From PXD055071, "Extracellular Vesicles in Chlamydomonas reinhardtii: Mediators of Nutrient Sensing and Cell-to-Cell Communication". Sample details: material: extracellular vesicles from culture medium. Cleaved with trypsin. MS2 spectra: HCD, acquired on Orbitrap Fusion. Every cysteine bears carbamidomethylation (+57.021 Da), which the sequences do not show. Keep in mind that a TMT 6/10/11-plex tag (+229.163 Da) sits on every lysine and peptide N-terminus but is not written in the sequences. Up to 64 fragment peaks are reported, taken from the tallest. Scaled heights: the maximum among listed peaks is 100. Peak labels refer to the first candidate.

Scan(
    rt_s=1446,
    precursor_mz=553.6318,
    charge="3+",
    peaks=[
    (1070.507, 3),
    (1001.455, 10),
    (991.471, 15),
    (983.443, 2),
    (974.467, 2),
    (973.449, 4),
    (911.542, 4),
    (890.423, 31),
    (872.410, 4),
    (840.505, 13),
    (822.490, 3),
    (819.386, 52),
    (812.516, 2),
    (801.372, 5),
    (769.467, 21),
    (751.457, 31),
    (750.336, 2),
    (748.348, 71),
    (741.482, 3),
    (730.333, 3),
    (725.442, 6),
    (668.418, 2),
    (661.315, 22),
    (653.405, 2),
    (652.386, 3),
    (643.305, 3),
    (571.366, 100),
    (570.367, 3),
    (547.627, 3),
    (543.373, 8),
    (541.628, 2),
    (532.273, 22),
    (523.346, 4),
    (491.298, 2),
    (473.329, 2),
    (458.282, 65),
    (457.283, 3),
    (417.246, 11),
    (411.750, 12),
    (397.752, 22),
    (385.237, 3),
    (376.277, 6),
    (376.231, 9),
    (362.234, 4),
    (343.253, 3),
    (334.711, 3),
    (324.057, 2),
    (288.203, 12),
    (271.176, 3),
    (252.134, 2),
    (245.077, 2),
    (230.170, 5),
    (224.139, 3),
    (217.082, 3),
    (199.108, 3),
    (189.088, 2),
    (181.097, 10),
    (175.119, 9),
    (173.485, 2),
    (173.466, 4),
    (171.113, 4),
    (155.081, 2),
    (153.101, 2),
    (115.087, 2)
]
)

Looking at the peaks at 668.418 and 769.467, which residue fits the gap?
The step is 101.049; threonine (T) has residue mass 101.048 and matches it.

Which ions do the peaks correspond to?
571.37 (b3); 748.35 (y6); 458.28 (b2); 819.39 (y7); 890.42 (y8); 751.46 (b5-18); 532.27 (y4); 661.32 (y5); 769.47 (b5); 991.47 (y9); 840.51 (b6); 288.20 (y2); 417.25 (y3); 181.10 (internal PT-18); 175.12 (y1); 543.37 (a3); 801.37 (y7-18); 230.17 (whole tag); 911.54 (b7); 872.41 (y8-18); 171.11 (internal PT-28); 643.31 (y5-18); 199.11 (internal PT); 730.33 (y6-18); 343.25 (b1); 822.49 (b6-18); 271.18 (y2-17); 217.08 (internal SE); 547.63 (prec-18^3); 1070.51 (y10-18); 189.09 (internal SE-28); 668.42 (b4); 245.08 (internal ED)

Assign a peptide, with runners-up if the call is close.
IDIPTAASEDELR
Confidence in the match: high
Lower-ranked matches: nothing close

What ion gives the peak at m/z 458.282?
The ion b2 accounts for m/z 458.282: the first 2 residues (ID), charge 1+.